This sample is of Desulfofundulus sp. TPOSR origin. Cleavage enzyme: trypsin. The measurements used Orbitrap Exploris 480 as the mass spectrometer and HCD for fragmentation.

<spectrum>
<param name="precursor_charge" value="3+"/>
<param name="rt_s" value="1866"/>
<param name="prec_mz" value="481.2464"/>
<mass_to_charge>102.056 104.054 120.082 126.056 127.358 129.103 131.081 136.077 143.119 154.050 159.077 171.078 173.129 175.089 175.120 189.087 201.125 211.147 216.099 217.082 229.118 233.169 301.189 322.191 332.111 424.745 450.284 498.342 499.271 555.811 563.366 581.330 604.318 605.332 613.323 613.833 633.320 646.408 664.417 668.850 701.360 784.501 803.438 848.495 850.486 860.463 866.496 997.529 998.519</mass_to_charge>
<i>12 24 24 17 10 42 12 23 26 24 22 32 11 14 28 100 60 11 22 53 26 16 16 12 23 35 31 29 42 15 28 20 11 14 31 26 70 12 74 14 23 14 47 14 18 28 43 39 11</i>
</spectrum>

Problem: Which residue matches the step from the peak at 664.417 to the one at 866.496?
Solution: Measured gap 202.079 versus residue mass 202.074: a match to tryptophan (W) with oxidation.

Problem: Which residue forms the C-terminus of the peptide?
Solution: R, that is, arginine.

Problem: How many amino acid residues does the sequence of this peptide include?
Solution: It contains 11 residues.

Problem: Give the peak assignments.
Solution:
  102.06 immonium E
  104.05 immonium M
  120.08 immonium F
  175.12 y1
  189.09 a2
  201.13 internal DI-CO
  217.08 b2
  229.12 internal DI
  322.19 y2
  332.11 b3
  424.75 y6-H2O++
  450.28 y3
  499.27 y7++
  555.81 y8++
  563.37 y4
  604.32 y9-H2O++
  613.32 y9++
  646.41 y5-H2O
  664.42 y5
  668.85 y10-H2O++
  866.50 y6
  997.53 y7

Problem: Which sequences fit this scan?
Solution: SEDIMW(+15.99)TIKFR (confidence 90%); or SEDIM(+15.99)WTIKFR (confidence 5%)

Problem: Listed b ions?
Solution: b2 and b3.

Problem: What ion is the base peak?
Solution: mz=189.087; ion=a2; description=the first 2 residues (SE), charge 1+, minus CO